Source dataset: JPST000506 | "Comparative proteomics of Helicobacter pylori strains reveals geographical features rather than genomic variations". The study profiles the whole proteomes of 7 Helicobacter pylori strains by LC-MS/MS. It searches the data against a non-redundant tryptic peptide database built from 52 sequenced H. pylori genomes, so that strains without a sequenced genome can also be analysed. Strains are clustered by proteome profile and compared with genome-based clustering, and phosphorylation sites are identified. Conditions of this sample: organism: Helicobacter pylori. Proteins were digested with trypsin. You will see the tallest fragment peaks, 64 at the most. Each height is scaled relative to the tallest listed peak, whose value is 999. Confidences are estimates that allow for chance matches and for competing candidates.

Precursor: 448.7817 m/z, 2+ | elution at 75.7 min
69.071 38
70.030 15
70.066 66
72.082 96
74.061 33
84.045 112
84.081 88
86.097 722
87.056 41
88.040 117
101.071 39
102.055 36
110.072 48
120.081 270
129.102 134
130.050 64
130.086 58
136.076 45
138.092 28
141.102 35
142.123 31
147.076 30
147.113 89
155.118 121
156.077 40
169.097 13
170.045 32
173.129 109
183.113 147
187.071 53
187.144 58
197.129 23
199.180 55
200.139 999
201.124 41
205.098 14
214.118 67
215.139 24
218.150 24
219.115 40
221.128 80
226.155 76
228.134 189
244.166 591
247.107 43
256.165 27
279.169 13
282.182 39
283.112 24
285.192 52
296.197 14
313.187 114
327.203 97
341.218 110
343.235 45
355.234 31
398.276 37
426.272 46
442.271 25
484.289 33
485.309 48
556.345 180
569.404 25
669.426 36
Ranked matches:
- NLIAAAVPK (prob. 0.99)
Calculated monoisotopic mass: 895.5491 Da | Bond coverage: 6 of 8 | Observed mass: 895.549 Da | Stretches of unproven order: N1-L2
Interpreted peaks: [(147.11, "y1"), (244.17, "y2"), (343.24, "y3"), (485.31, "y5"), (556.35, "y6"), (669.43, "y7"), (228.13, "b2"), (341.22, "b3"), (129.10, "y1-H2O"), (130.09, "y1-NH3"), (226.16, "y2-H2O"), (87.06, "a1"), (200.14, "a2"), (197.13, "VP internal"), (214.12, "AAA internal"), (256.17, "IAA internal"), (313.19, "AAAV internal"), (327.20, "IAAA internal"), (70.07, "imm(P)"), (72.08, "imm(V)"), (84.08, "imm(K-NH3)"), (86.10, "imm(L/I)")]